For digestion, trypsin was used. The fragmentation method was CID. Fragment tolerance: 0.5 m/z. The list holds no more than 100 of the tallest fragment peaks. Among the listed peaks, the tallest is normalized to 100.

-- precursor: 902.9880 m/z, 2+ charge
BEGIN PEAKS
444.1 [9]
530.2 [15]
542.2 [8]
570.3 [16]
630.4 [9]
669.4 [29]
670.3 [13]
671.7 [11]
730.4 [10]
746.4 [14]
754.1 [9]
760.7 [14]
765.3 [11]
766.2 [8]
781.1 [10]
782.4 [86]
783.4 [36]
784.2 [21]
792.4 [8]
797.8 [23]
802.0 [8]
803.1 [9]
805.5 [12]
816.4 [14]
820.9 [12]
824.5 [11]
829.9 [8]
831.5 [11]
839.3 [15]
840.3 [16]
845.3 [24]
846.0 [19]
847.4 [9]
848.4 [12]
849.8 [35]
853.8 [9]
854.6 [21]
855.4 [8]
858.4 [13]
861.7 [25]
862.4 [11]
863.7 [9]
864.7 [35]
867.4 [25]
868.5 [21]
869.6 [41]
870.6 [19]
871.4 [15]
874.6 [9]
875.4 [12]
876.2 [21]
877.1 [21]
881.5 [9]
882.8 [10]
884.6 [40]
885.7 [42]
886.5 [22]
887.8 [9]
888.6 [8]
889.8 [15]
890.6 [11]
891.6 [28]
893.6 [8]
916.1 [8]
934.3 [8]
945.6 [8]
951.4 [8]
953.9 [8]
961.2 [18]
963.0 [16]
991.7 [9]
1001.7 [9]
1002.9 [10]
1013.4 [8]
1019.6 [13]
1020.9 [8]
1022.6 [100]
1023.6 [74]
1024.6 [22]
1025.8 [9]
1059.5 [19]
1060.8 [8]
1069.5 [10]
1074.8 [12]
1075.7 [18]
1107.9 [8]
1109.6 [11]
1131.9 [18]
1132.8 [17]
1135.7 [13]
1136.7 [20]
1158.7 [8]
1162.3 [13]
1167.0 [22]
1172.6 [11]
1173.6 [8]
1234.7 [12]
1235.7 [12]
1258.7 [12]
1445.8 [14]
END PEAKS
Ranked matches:
1) VDFASILDVDSLGINVK (0.80)
Precursor neutral mass: 1803.961 Da
Ion assignments: y7 (730.4), b7 (746.4), y8 (845.3), y10 (1059.5), b10 (1075.7), y11 (1172.6), y11 isotope (1173.6), b14 (1445.8)